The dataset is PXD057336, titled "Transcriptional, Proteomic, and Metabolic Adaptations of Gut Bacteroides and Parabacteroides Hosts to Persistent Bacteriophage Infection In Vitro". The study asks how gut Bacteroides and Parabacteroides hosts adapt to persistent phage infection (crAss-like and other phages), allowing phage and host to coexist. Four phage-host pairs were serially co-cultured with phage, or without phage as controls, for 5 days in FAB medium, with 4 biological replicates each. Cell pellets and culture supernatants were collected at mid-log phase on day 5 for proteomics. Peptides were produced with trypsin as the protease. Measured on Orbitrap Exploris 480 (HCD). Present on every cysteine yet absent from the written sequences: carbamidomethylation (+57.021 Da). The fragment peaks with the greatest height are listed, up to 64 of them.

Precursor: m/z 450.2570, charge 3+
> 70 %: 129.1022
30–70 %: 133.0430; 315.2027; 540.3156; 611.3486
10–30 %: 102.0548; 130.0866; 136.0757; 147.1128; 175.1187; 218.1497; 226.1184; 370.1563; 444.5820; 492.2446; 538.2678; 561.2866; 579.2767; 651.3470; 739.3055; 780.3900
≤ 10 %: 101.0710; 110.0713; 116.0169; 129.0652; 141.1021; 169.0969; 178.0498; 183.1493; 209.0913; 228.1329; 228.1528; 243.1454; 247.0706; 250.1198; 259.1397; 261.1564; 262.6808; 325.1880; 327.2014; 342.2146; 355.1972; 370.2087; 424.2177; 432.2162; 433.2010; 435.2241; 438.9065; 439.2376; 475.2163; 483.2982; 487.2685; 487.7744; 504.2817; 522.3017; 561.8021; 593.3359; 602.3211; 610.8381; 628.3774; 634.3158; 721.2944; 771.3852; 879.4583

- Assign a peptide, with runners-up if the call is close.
    KVNKVELNYNK (0.98)

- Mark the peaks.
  {"y1-H2O": 129.1022, "y1": 147.1128, "parent-NH3^3": 444.5820, "Y immonium": 136.0757, "y4": 538.2678, "y1-NH3": 130.0866, "y6": 780.3900, "E immonium": 102.0548, "y5": 651.3470, "y10^2": 610.8381, "y2": 261.1564, "y7": 879.4583, "y2-H2O": 243.1454, "b3": 342.2146, "y8^2": 504.2817, "y10-NH3^2": 602.3211, "y3": 424.2177, "b3-NH3": 325.1880, "y5-NH3": 634.3158}

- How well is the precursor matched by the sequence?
  The theoretical value, m/z 450.2576, yields a relative error of -1.4 ppm.

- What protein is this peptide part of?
  Uncharacterized protein (BILFYP9_02513, A0A6N2VFN2, Bacteroides intestinalis), residues 45 to 55 (not unique: other genes encoding it, 4).

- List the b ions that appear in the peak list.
  b3.